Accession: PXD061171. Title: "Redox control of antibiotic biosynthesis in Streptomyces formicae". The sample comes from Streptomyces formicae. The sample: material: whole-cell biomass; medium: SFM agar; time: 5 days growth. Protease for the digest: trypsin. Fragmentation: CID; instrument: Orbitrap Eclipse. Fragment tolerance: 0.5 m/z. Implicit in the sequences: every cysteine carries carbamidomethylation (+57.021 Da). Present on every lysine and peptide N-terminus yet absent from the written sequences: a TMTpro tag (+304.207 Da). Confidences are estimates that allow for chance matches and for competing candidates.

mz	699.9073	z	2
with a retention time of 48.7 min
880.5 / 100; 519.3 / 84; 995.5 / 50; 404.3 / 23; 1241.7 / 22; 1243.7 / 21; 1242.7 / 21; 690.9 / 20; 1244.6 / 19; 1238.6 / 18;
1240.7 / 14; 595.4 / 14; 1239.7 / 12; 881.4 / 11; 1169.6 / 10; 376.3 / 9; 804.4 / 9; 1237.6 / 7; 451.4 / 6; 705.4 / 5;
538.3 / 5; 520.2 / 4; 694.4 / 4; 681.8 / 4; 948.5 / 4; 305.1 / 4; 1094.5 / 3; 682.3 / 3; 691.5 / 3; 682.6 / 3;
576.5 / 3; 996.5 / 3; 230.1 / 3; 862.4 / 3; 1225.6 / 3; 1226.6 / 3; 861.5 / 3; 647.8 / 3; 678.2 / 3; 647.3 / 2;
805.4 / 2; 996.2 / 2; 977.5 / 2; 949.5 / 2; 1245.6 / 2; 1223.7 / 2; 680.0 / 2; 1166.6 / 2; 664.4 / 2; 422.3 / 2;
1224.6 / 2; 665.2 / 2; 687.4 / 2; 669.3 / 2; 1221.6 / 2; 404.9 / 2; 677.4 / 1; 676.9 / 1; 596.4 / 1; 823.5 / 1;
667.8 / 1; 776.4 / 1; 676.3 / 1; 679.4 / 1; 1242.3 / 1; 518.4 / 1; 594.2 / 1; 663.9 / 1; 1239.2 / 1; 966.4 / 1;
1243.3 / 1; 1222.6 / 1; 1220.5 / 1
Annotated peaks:
mz,ion
451.4,y1 +K
538.3,y2 +S
595.4,y3 +G
694.4,y4 +V
880.5,y6 +GE
995.5,y7 +D
404.3,b1 +V
519.3,b2 +D
576.5,b3 +G
705.4,b4 +E
804.4,b5 +V
861.5,b6 +G
948.5,b7 +S
977.5,y7-H2O
376.3,a1
690.9,prec-H2O^2+
520.2,b2 isotope
596.4,y3 isotope
805.4,b5 isotope
881.4,y6 isotope
949.5,b7 isotope
Possible peptides:
1) VDGEVGSK [secure, 99%]
Modifications: only the fixed ones; Chemical formula: C48[13C]14H105N11[15N]4O20; Error: -0.8 ppm; Bonds covered: 7 of 7; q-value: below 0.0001; Neutral mass: 1397.800 Da; Order not fixed by the main ion series: none